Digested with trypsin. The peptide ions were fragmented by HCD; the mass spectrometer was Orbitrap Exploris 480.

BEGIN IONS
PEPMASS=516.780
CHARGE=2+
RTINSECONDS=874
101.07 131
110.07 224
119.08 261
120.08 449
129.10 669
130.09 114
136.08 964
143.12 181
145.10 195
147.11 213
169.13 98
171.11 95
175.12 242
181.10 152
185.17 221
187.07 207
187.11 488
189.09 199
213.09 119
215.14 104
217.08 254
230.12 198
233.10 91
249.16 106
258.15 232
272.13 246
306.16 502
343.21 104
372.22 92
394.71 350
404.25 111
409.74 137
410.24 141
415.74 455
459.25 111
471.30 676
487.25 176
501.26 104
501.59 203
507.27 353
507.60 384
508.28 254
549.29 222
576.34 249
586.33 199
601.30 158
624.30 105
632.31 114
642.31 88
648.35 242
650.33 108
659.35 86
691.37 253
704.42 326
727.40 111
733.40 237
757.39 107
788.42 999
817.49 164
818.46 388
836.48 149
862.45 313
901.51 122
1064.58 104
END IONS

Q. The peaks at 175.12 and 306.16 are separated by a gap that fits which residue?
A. That is a gap of 131.04, so it matches methionine (M) (residue mass 131.04).

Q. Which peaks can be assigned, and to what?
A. y1 at 175.12 | a2 at 187.11 | b3 at 272.13 | y2 at 306.16 | y7^2+ at 409.74 | y7^2+ isotope at 410.24 | y4 at 549.29 | y5 at 648.35 | b7 at 727.40 | y7 at 818.46

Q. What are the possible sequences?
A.
1. DVGLVKDMR 99%
Apparently also in the isolation window: TQSGIYLPDTAKEK/3 at m/z 517.61, with y1 at 147.11 | b2 at 230.12 | y3 at 404.25 | b5 at 487.25 | y5 at 576.34 | y6 at 691.37 | y7 at 788.42 | y8 at 901.51